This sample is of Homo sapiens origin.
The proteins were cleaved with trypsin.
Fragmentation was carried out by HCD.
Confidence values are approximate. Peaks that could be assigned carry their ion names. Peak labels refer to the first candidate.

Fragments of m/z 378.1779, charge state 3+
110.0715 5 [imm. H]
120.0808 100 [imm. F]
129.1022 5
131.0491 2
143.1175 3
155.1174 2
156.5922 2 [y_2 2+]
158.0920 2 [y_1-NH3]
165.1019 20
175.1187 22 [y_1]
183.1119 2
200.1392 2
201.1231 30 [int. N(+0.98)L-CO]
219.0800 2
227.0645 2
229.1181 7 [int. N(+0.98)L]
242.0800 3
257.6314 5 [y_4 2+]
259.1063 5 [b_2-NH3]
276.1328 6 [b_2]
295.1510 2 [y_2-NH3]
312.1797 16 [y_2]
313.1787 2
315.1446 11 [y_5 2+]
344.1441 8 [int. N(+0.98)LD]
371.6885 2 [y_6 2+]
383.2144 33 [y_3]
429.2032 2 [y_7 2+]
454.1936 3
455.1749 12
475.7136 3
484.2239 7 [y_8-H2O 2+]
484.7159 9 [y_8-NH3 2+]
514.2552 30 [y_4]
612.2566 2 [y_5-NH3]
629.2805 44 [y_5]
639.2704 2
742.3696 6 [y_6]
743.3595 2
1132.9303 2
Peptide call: FQN(+0.98)LDMAHR, 0.99
Mass error: -1.1 ppm | Backbone bonds with an ion: 7 of 8 | Taxon: Homo sapiens | Measured neutral mass: 1131.512 Da | Order not shown by the fragments: F1-Q2